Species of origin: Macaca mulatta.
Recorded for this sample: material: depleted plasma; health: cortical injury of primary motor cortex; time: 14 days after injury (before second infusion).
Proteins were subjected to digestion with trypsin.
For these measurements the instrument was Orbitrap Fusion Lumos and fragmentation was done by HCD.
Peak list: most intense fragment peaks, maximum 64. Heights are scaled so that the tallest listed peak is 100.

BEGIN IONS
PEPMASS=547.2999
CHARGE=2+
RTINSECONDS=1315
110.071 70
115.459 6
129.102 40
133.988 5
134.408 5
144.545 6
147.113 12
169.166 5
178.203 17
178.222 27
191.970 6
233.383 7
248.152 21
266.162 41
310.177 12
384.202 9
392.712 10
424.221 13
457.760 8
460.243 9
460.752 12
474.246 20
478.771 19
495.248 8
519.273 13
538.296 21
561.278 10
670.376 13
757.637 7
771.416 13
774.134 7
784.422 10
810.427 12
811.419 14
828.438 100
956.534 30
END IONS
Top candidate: HKGPLHNYK [99%]
Chemical formula: C50H76N16O12; Calculated mass: 1092.5829 Da; Mass error: +2.2 ppm; Explained intensity: 75%; Order not fixed by the main ion series: P4-L5
Explained peaks:
  147.113 y(1)
  310.177 y(2)
  424.221 y(3)
  561.278 y(4)
  771.416 y(6)
  828.438 y(7)
  956.534 y(8)
  478.771 y(8)^2
  266.162 b(2)
  670.376 b(6)
  784.422 b(7)
  392.712 b(7)^2
  474.246 b(8)^2
  129.102 y(1)-H2O
  811.419 y(7)-NH3
  248.152 b(2)-H2O
  384.202 b(7)-NH3^2
  538.296 precursor-H2O^2
  110.071 immonium H